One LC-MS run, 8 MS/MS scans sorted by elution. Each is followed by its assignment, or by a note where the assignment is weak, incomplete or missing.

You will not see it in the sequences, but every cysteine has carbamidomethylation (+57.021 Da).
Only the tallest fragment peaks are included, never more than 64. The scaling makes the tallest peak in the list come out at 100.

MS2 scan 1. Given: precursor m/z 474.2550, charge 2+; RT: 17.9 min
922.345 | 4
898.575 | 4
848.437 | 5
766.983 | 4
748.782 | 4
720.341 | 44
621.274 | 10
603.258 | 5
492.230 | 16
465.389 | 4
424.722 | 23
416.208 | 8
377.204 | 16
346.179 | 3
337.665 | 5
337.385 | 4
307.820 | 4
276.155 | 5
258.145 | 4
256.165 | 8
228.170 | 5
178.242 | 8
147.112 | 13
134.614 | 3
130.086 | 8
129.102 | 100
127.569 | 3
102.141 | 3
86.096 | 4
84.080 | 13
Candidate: VKVEN(+0.98)TEK (confident, 99%)
Molecular formula: C40H70N10O16; Error: -1.8 ppm
Labelled peaks:
922.345 | 4 <unknown>
898.575 | 4 <unknown>
848.437 | 5 <y7>
766.983 | 4 <unknown>
748.782 | 4 <unknown>
720.341 | 44 <y6>
621.274 | 10 <y5>
603.258 | 5 <y5-H2O>
492.230 | 16 <y4>
465.389 | 4 <unknown>
424.722 | 23 <y7²⁺>
416.208 | 8 <y7-NH3²⁺>
377.204 | 16 <y3>
346.179 | 3 <unknown>
337.665 | 5 <unknown>
337.385 | 4 <unknown>
307.820 | 4 <unknown>
276.155 | 5 <y2>
258.145 | 4 <y2-H2O>
256.165 | 8 <unknown>
228.170 | 5 <b2>
178.242 | 8 <unknown>
147.112 | 13 <y1>
134.614 | 3 <unknown>
130.086 | 8 <y1-NH3>
129.102 | 100 <y1-H2O>
127.569 | 3 <unknown>
102.141 | 3 <unknown>
86.096 | 4 <unknown>
84.080 | 13 <immonium K-NH3>

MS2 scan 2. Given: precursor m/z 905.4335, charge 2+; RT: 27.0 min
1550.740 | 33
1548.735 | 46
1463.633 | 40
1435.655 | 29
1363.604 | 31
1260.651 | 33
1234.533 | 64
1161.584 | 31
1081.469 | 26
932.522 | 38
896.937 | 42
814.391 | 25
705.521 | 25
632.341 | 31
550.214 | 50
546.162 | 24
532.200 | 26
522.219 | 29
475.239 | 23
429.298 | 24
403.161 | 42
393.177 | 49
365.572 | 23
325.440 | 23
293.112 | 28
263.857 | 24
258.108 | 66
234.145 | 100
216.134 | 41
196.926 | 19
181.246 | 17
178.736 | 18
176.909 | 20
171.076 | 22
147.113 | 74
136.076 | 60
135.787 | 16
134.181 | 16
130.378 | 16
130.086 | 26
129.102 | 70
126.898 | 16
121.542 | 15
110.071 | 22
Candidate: (+26.02)-SGSYEVNDRAEQTLSK (fairly confident, 85%); or none of these (doubtful, 15%)
Error: -0.9 ppm
Labelled peaks:
1550.740 | 33 <unknown>
1548.735 | 46 <unknown>
1463.633 | 40 <b13>
1435.655 | 29 <unknown>
1363.604 | 31 <unknown>
1260.651 | 33 <y11>
1234.533 | 64 <b11>
1161.584 | 31 <y10>
1081.469 | 26 <unknown>
932.522 | 38 <y8>
896.937 | 42 <unknown>
814.391 | 25 <unknown>
705.521 | 25 <unknown>
632.341 | 31 <unknown>
550.214 | 50 <b5>
546.162 | 24 <unknown>
532.200 | 26 <b5-H2O>
522.219 | 29 <a5>
475.239 | 23 <unknown>
429.298 | 24 <unknown>
403.161 | 42 <b4-H2O>
393.177 | 49 <unknown>
365.572 | 23 <unknown>
325.440 | 23 <unknown>
293.112 | 28 <internal-YE>
263.857 | 24 <unknown>
258.108 | 66 <b3>
234.145 | 100 <y2>
216.134 | 41 <y2-H2O>
196.926 | 19 <unknown>
181.246 | 17 <unknown>
178.736 | 18 <unknown>
176.909 | 20 <unknown>
171.076 | 22 <b2>
147.113 | 74 <y1>
136.076 | 60 <immonium Y>
135.787 | 16 <unknown>
134.181 | 16 <unknown>
130.378 | 16 <unknown>
130.086 | 26 <y1-NH3>
129.102 | 70 <y1-H2O>
126.898 | 16 <unknown>
121.542 | 15 <unknown>
110.071 | 22 <unknown>

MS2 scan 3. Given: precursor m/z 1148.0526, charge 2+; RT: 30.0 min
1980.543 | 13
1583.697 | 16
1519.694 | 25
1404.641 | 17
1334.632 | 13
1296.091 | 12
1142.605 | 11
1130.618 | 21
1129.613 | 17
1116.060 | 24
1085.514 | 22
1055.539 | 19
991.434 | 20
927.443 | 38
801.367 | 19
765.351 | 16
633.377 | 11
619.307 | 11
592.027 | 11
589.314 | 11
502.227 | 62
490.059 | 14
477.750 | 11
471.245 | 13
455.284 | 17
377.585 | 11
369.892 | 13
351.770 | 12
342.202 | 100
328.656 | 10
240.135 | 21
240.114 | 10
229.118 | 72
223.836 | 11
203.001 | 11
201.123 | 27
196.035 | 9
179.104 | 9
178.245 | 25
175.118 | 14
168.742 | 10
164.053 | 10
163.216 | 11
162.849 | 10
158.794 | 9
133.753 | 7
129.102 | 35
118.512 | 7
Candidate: DIIIEKN(+0.98)AYDKPEM(+15.99)GEEGVK (tentative, 60%); or none of these (tentative, 40%)
Labelled peaks:
1980.543 | 13 <unknown>
1583.697 | 16 <y14>
1519.694 | 25 <y14-CH4SO>
1404.641 | 17 <unknown>
1334.632 | 13 <unknown>
1296.091 | 12 <unknown>
1142.605 | 11 <unknown>
1130.618 | 21 <unknown>
1129.613 | 17 <unknown>
1116.060 | 24 <parent-CH4SO²⁺>
1085.514 | 22 <unknown>
1055.539 | 19 <y10-CH4SO>
991.434 | 20 <y9>
927.443 | 38 <y9-CH4SO>
801.367 | 19 <unknown>
765.351 | 16 <y7>
633.377 | 11 <unknown>
619.307 | 11 <unknown>
592.027 | 11 <unknown>
589.314 | 11 <unknown>
502.227 | 62 <unknown>
490.059 | 14 <unknown>
477.750 | 11 <unknown>
471.245 | 13 <unknown>
455.284 | 17 <b4>
377.585 | 11 <unknown>
369.892 | 13 <unknown>
351.770 | 12 <unknown>
342.202 | 100 <b3>
328.656 | 10 <unknown>
240.135 | 21 <unknown>
240.114 | 10 <unknown>
229.118 | 72 <b2>
223.836 | 11 <unknown>
203.001 | 11 <unknown>
201.123 | 27 <a2>
196.035 | 9 <unknown>
179.104 | 9 <unknown>
178.245 | 25 <unknown>
175.118 | 14 <unknown>
168.742 | 10 <unknown>
164.053 | 10 <unknown>
163.216 | 11 <unknown>
162.849 | 10 <unknown>
158.794 | 9 <unknown>
133.753 | 7 <unknown>
129.102 | 35 <y1-H2O>
118.512 | 7 <unknown>

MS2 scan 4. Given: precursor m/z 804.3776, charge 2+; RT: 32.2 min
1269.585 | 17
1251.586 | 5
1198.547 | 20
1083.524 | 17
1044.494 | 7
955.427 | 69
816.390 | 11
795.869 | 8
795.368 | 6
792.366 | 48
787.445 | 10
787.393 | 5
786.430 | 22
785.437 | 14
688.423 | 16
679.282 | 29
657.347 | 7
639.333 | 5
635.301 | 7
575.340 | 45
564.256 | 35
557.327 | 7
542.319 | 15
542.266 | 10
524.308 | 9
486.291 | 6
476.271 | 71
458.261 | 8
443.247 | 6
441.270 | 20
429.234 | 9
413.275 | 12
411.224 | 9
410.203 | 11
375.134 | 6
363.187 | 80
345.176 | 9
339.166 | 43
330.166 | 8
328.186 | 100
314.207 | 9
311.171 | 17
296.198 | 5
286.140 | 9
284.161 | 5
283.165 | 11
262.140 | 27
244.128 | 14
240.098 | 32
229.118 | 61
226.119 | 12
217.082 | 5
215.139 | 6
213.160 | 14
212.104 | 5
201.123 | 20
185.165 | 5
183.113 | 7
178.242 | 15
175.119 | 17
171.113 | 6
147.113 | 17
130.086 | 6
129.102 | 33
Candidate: (-18.01)-EQVADKYLDCTQR (leaning, 75%); or none of these (doubtful, 25%)
Labelled peaks:
1269.585 | 17 <y10>
1251.586 | 5 <y10-H2O>
1198.547 | 20 <y9>
1083.524 | 17 <y8>
1044.494 | 7 <b9>
955.427 | 69 <y7>
816.390 | 11 <b7>
795.869 | 8 <parent-NH3²⁺>
795.368 | 6 <parent-H2O²⁺>
792.366 | 48 <y6>
787.445 | 10 <unknown>
787.393 | 5 <unknown>
786.430 | 22 <unknown>
785.437 | 14 <unknown>
688.423 | 16 <unknown>
679.282 | 29 <y5>
657.347 | 7 <unknown>
639.333 | 5 <unknown>
635.301 | 7 <y10²⁺>
575.340 | 45 <unknown>
564.256 | 35 <y4>
557.327 | 7 <unknown>
542.319 | 15 <unknown>
542.266 | 10 <y8²⁺>
524.308 | 9 <unknown>
486.291 | 6 <unknown>
476.271 | 71 <unknown>
458.261 | 8 <unknown>
443.247 | 6 <unknown>
441.270 | 20 <unknown>
429.234 | 9 <unknown>
413.275 | 12 <unknown>
411.224 | 9 <unknown>
410.203 | 11 <b4>
375.134 | 6 <unknown>
363.187 | 80 <unknown>
345.176 | 9 <unknown>
339.166 | 43 <b3>
330.166 | 8 <unknown>
328.186 | 100 <unknown>
314.207 | 9 <unknown>
311.171 | 17 <a3>
296.198 | 5 <unknown>
286.140 | 9 <internal-VAD>
284.161 | 5 <unknown>
283.165 | 11 <unknown>
262.140 | 27 <unknown>
244.128 | 14 <unknown>
240.098 | 32 <b2>
229.118 | 61 <unknown>
226.119 | 12 <unknown>
217.082 | 5 <unknown>
215.139 | 6 <unknown>
213.160 | 14 <unknown>
212.104 | 5 <a2>
201.123 | 20 <unknown>
185.165 | 5 <unknown>
183.113 | 7 <unknown>
178.242 | 15 <unknown>
175.119 | 17 <y1>
171.113 | 6 <unknown>
147.113 | 17 <unknown>
130.086 | 6 <unknown>
129.102 | 33 <unknown>

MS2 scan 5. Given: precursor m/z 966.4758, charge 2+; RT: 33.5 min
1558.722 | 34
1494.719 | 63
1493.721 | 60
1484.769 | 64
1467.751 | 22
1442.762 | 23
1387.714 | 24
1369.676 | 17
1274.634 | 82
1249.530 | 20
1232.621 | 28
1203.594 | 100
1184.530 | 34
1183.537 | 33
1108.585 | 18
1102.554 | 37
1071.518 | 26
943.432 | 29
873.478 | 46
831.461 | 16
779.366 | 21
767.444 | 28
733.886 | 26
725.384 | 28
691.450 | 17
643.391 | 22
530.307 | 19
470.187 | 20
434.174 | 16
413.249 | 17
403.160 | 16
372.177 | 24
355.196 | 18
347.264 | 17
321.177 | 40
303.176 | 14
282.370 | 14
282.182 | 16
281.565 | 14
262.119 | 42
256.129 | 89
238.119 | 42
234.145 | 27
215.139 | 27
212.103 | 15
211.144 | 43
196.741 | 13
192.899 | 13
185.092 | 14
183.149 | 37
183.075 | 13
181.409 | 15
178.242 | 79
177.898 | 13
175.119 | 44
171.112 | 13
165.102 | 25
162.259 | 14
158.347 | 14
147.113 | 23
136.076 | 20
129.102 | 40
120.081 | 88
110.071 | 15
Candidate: GEFNPLATNDTELGK(+42.01)QR (fairly confident, 90%)
Molecular formula: C82H130N24O30; Error: -0.7 ppm
Labelled peaks:
1558.722 | 34 <unknown>
1494.719 | 63 <unknown>
1493.721 | 60 <unknown>
1484.769 | 64 <y13>
1467.751 | 22 <y13-NH3>
1442.762 | 23 <unknown>
1387.714 | 24 <y12>
1369.676 | 17 <unknown>
1274.634 | 82 <y11>
1249.530 | 20 <unknown>
1232.621 | 28 <unknown>
1203.594 | 100 <y10>
1184.530 | 34 <unknown>
1183.537 | 33 <unknown>
1108.585 | 18 <unknown>
1102.554 | 37 <y9>
1071.518 | 26 <unknown>
943.432 | 29 <unknown>
873.478 | 46 <y7>
831.461 | 16 <unknown>
779.366 | 21 <unknown>
767.444 | 28 <unknown>
733.886 | 26 <y13-H2O²⁺>
725.384 | 28 <unknown>
691.450 | 17 <unknown>
643.391 | 22 <y5>
530.307 | 19 <y4>
470.187 | 20 <unknown>
434.174 | 16 <unknown>
413.249 | 17 <unknown>
403.160 | 16 <unknown>
372.177 | 24 <unknown>
355.196 | 18 <unknown>
347.264 | 17 <unknown>
321.177 | 40 <unknown>
303.176 | 14 <y2>
282.370 | 14 <unknown>
282.182 | 16 <internal-PLA>
281.565 | 14 <unknown>
262.119 | 42 <unknown>
256.129 | 89 <unknown>
238.119 | 42 <unknown>
234.145 | 27 <unknown>
215.139 | 27 <unknown>
212.103 | 15 <unknown>
211.144 | 43 <unknown>
196.741 | 13 <unknown>
192.899 | 13 <unknown>
185.092 | 14 <unknown>
183.149 | 37 <unknown>
183.075 | 13 <unknown>
181.409 | 15 <unknown>
178.242 | 79 <unknown>
177.898 | 13 <unknown>
175.119 | 44 <y1>
171.112 | 13 <unknown>
165.102 | 25 <unknown>
162.259 | 14 <unknown>
158.347 | 14 <unknown>
147.113 | 23 <unknown>
136.076 | 20 <unknown>
129.102 | 40 <unknown>
120.081 | 88 <immonium F>
110.071 | 15 <unknown>

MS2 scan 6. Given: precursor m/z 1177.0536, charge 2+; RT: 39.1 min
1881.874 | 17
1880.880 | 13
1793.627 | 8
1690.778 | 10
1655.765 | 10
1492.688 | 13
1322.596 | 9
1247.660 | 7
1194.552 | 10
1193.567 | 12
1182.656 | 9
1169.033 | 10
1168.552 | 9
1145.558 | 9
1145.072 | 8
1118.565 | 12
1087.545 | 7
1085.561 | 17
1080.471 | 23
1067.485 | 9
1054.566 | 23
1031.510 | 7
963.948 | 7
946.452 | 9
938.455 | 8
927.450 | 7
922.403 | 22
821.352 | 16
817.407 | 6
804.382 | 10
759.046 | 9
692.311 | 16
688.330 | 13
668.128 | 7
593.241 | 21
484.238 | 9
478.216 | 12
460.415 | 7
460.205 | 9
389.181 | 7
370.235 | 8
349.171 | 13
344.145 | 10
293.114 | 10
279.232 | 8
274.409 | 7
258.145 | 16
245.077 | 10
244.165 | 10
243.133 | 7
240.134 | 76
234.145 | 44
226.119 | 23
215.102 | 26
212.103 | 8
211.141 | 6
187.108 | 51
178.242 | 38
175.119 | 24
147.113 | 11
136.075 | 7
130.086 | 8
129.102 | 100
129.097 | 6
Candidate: DVEKPQ(+0.98)YGLELGTTEVDEDSK (leaning, 65%); or DVEKPQYGLELGTTEVDEDSK via the M+1 peak (doubtful, 25%)
A deamidated peptide is hard to tell from a heavier isotope of the unmodified one.
Labelled peaks for the first candidate:
1881.874 | 17 <y17>
1880.880 | 13 <unknown>
1793.627 | 8 <unknown>
1690.778 | 10 <unknown>
1655.765 | 10 <y15>
1492.688 | 13 <y14>
1322.596 | 9 <y12>
1247.660 | 7 <unknown>
1194.552 | 10 <unknown>
1193.567 | 12 <unknown>
1182.656 | 9 <unknown>
1169.033 | 10 <unknown>
1168.552 | 9 <unknown>
1145.558 | 9 <unknown>
1145.072 | 8 <unknown>
1118.565 | 12 <unknown>
1087.545 | 7 <unknown>
1085.561 | 17 <unknown>
1080.471 | 23 <y10>
1067.485 | 9 <unknown>
1054.566 | 23 <unknown>
1031.510 | 7 <b9>
963.948 | 7 <unknown>
946.452 | 9 <unknown>
938.455 | 8 <b17²⁺>
927.450 | 7 <unknown>
922.403 | 22 <y8>
821.352 | 16 <y7>
817.407 | 6 <unknown>
804.382 | 10 <unknown>
759.046 | 9 <unknown>
692.311 | 16 <y6>
688.330 | 13 <unknown>
668.128 | 7 <unknown>
593.241 | 21 <y5>
484.238 | 9 <internal-EKPQ(+0.98)>
478.216 | 12 <y4>
460.415 | 7 <unknown>
460.205 | 9 <y4-H2O>
389.181 | 7 <unknown>
370.235 | 8 <unknown>
349.171 | 13 <y3>
344.145 | 10 <b3>
293.114 | 10 <unknown>
279.232 | 8 <unknown>
274.409 | 7 <unknown>
258.145 | 16 <unknown>
245.077 | 10 <unknown>
244.165 | 10 <unknown>
243.133 | 7 <unknown>
240.134 | 76 <unknown>
234.145 | 44 <y2>
226.119 | 23 <unknown>
215.102 | 26 <b2>
212.103 | 8 <unknown>
211.141 | 6 <unknown>
187.108 | 51 <a2>
178.242 | 38 <unknown>
175.119 | 24 <unknown>
147.113 | 11 <y1>
136.075 | 7 <immonium Y>
130.086 | 8 <y1-NH3>
129.102 | 100 <y1-H2O>
129.097 | 6 <unknown>

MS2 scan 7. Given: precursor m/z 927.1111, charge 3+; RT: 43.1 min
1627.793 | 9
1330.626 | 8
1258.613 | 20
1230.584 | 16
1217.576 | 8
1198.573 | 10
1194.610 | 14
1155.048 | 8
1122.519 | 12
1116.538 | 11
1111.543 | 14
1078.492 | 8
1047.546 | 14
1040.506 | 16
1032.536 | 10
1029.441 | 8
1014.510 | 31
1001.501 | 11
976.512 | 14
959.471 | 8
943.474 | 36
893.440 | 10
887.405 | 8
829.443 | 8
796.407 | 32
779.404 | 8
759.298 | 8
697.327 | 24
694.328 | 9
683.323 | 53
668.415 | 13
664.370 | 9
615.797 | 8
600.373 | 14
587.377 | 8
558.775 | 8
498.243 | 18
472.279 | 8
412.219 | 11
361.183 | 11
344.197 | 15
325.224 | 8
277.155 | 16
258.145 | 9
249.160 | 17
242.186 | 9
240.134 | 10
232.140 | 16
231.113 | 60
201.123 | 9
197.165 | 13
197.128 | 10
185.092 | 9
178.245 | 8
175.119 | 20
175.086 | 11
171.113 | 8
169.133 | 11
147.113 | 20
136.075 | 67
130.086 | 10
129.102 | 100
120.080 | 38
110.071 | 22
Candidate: (+42.01)-FGIKPVMGEDNYQFAFNDKM(+15.99)IEK (doubtful, 25%); or none of these (leaning, 75%)
Labelled peaks:
1627.793 | 9 <unknown>
1330.626 | 8 <unknown>
1258.613 | 20 <y10>
1230.584 | 16 <b11>
1217.576 | 8 <unknown>
1198.573 | 10 <unknown>
1194.610 | 14 <y10-CH4SO>
1155.048 | 8 <unknown>
1122.519 | 12 <b19²⁺>
1116.538 | 11 <b10>
1111.543 | 14 <y9>
1078.492 | 8 <unknown>
1047.546 | 14 <y9-CH4SO>
1040.506 | 16 <y8>
1032.536 | 10 <unknown>
1029.441 | 8 <unknown>
1014.510 | 31 <unknown>
1001.501 | 11 <unknown>
976.512 | 14 <y8-CH4SO>
959.471 | 8 <unknown>
943.474 | 36 <unknown>
893.440 | 10 <y7>
887.405 | 8 <unknown>
829.443 | 8 <y7-CH4SO>
796.407 | 32 <unknown>
779.404 | 8 <y6>
759.298 | 8 <unknown>
697.327 | 24 <b12²⁺>
694.328 | 9 <unknown>
683.323 | 53 <unknown>
668.415 | 13 <unknown>
664.370 | 9 <y5>
615.797 | 8 <b11²⁺>
600.373 | 14 <y5-CH4SO>
587.377 | 8 <unknown>
558.775 | 8 <b10²⁺>
498.243 | 18 <unknown>
472.279 | 8 <y4-CH4SO>
412.219 | 11 <unknown>
361.183 | 11 <unknown>
344.197 | 15 <unknown>
325.224 | 8 <internal-KPV>
277.155 | 16 <unknown>
258.145 | 9 <y2-H2O>
249.160 | 17 <unknown>
242.186 | 9 <unknown>
240.134 | 10 <unknown>
232.140 | 16 <unknown>
231.113 | 60 <unknown>
201.123 | 9 <unknown>
197.165 | 13 <unknown>
197.128 | 10 <unknown>
185.092 | 9 <unknown>
178.245 | 8 <unknown>
175.119 | 20 <unknown>
175.086 | 11 <unknown>
171.113 | 8 <unknown>
169.133 | 11 <unknown>
147.113 | 20 <y1>
136.075 | 67 <immonium Y>
130.086 | 10 <y1-NH3>
129.102 | 100 <y1-H2O>
120.080 | 38 <immonium F>
110.071 | 22 <unknown>

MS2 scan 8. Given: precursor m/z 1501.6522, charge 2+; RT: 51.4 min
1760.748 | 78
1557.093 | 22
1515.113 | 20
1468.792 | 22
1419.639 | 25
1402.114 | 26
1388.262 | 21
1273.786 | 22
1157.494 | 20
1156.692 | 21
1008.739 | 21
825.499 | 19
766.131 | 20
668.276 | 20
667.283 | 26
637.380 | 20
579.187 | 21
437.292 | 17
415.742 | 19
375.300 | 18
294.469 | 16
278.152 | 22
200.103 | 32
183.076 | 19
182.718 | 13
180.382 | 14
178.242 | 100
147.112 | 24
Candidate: AQFAQYGM(+15.99)NNVPDEYVNNYVEEMMK via the M+2 peak (fairly confident, 90%)
Molecular formula: C130H190N32O44S3
Labelled peaks:
1760.748 | 78 <y14>
1557.093 | 22 <unknown>
1515.113 | 20 <unknown>
1468.792 | 22 <unknown>
1419.639 | 25 <y11>
1402.114 | 26 <unknown>
1388.262 | 21 <unknown>
1273.786 | 22 <unknown>
1157.494 | 20 <y9>
1156.692 | 21 <unknown>
1008.739 | 21 <unknown>
825.499 | 19 <unknown>
766.131 | 20 <unknown>
668.276 | 20 <unknown>
667.283 | 26 <y5>
637.380 | 20 <unknown>
579.187 | 21 <unknown>
437.292 | 17 <unknown>
415.742 | 19 <unknown>
375.300 | 18 <unknown>
294.469 | 16 <unknown>
278.152 | 22 <y2>
200.103 | 32 <b2>
183.076 | 19 <b2-NH3>
182.718 | 13 <unknown>
180.382 | 14 <unknown>
178.242 | 100 <unknown>
147.112 | 24 <y1>

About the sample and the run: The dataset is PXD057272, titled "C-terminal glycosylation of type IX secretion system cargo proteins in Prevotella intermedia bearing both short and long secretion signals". organism=Prevotella intermedia ATCC 25611 = DSM 20706. Anaerobic culture 24 h; membrane, vesicle and culture fluid fractions; partial TFMS deglycosylation; SDS-PAGE into 12 gel segments, in-gel trypsin digestion; nanoLC-MS/MS on Orbitrap Fusion Lumos with FAIMS (-25/-45 V), HCD and targeted CID. Sample details: strain: ATCC 25611; medium: brain-heart infusion and tryptic soy broth with hemin, vitamin K and cysteine; time: 24 h growth. Protease: trypsin. Measured on Orbitrap Fusion Lumos.